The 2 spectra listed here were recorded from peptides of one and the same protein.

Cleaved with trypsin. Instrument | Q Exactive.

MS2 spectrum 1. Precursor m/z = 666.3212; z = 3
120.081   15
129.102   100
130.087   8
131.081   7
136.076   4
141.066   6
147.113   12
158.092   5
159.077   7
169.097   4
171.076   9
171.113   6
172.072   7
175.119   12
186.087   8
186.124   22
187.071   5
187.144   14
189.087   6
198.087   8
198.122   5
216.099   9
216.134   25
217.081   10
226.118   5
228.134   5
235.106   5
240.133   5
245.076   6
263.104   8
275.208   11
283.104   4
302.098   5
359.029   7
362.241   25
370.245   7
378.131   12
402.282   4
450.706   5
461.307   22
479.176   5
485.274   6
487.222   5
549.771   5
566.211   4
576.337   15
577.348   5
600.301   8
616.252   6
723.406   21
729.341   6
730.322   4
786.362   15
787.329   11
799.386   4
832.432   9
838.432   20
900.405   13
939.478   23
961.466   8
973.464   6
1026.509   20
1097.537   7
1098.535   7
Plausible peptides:
1. IGKADDEGNASTDFDVSKK 0.99
Annotation: 147.113 is y1; 275.208 is y2; 362.241 is y3; 461.307 is y4; 576.337 is y5; 723.406 is y6; 838.432 is y7; 939.478 is y8; 1026.509 is y9; 171.113 is b2; 370.245 is b4; 485.274 is b5; 600.301 is b6; 729.341 is b7; 786.362 is b8; 900.405 is b9; 450.706 is b9++; 129.102 is y1-H2O; 130.087 is y1-NH3; 302.098 is int ADD; 378.131 is int DFD; 479.176 is int TDFD; 120.081 is immonium F

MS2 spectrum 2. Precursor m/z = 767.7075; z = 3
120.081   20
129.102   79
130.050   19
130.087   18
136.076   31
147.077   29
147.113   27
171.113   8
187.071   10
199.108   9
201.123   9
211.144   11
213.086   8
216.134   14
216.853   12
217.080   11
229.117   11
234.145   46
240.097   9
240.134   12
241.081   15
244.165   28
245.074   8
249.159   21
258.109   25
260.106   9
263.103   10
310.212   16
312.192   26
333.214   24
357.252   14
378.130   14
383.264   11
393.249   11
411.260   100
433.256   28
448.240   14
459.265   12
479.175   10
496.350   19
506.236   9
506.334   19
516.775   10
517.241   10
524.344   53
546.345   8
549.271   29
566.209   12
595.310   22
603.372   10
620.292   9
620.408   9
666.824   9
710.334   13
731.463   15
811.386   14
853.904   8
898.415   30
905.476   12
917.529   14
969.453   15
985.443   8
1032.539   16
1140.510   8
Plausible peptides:
1. IYRIGKADDEGNASTDFDVSK 0.99
Annotation: 147.113 is y1; 234.145 is y2; 333.214 is y3; 448.240 is y4; 595.310 is y5; 710.334 is y6; 811.386 is y7; 898.415 is y8; 969.453 is y9; 1140.510 is y11; 433.256 is b3; 546.345 is b4; 603.372 is b5; 731.463 is b6; 917.529 is b8; 459.265 is b8++; 1032.539 is b9; 516.775 is b9++; 666.824 is b12++; 853.904 is b16++; 129.102 is y1-H2O; 130.087 is y1-NH3; 216.134 is y2-H2O; 249.159 is a2; 378.130 is int DFD; 479.175 is int TDFD; 120.081 is immonium F; 136.076 is immonium Y

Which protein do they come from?
Large ribosomal subunit protein uL3 (AA0117_g3073, A0A177D6A5, Alternaria alternata).

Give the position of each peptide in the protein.
IYRIGKADDEGNASTDFDVSK (283-303), IGKADDEGNASTDFDVSKK (286-304).

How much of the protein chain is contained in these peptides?
They account for 22 of the protein's 392 residues (6%).